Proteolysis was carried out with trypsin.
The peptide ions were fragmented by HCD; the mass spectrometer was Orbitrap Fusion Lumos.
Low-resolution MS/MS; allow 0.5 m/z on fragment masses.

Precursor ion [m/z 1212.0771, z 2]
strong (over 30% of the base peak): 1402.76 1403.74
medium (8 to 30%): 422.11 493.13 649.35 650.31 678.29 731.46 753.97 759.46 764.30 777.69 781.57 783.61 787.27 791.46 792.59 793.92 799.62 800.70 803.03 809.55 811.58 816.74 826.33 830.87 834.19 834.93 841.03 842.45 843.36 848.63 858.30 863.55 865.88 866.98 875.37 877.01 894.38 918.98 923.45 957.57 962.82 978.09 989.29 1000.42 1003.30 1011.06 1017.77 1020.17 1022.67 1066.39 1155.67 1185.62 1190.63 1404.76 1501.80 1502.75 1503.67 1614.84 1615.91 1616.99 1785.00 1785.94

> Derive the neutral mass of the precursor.
Computed: 2422.140 Da. Method: (m/z − 1.00728) × 2.

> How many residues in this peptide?
The peptide has 21 residues.

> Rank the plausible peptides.
EYM[Oxidation]AQGLLVPDDLVVDMVEDR
Probability: 0.99
Other possibilities: none found

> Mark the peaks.
649.35 -> y(5), 678.29 -> b(6)-18, 764.30 -> y(6), 791.46 -> b(7)-18, 809.55 -> b(7), 863.55 -> y(7), 1066.39 -> y(19)^2, 1190.63 -> y(10), 1402.76 -> y(12), 1403.74 -> y(12) isotope, 1501.80 -> y(13), 1502.75 -> y(13) isotope, 1614.84 -> y(14), 1615.91 -> y(14) isotope, 1785.00 -> y(16), 1785.94 -> y(16) isotope

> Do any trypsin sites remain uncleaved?
Count: 0.

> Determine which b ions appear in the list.
b7.